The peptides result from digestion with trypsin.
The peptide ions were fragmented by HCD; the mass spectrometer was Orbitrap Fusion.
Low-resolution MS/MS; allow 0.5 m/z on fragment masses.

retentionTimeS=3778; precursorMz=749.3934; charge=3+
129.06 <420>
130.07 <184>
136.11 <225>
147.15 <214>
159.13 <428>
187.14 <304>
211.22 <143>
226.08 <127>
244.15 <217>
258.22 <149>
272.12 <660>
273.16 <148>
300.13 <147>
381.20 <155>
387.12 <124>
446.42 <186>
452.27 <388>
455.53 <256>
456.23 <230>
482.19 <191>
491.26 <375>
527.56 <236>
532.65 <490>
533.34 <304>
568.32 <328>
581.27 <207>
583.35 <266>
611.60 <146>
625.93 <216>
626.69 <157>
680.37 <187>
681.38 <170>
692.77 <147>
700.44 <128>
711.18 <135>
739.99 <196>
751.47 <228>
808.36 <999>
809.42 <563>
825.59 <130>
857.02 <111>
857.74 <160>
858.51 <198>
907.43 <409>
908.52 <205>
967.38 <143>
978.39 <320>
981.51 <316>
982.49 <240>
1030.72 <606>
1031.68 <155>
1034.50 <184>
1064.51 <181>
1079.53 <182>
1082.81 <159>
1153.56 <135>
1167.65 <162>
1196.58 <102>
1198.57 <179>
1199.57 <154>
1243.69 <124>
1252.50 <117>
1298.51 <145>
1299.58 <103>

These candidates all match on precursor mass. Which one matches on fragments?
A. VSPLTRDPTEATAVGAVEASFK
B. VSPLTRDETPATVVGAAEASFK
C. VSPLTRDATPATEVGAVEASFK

Answer: A (VSPLTRDPTEATAVGAVEASFK). Matched b and y ions: 15 for A, 10 for B and 11 for C.

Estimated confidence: 0.99
Explained peaks:
129.06 → y1-H2O
147.15 → y1
159.13 → a2
187.14 → b2
381.20 → y3
452.27 → y4
581.27 → y5
625.93 → b12-H2O²⁺
680.37 → y6
751.47 → y7
808.36 → y8
809.42 → y8 iso1
907.43 → y9
908.52 → y9 iso1
967.38 → b9
978.39 → y10
1030.72 → y20²⁺
1079.53 → y11 or b10-NH3
1167.65 → b11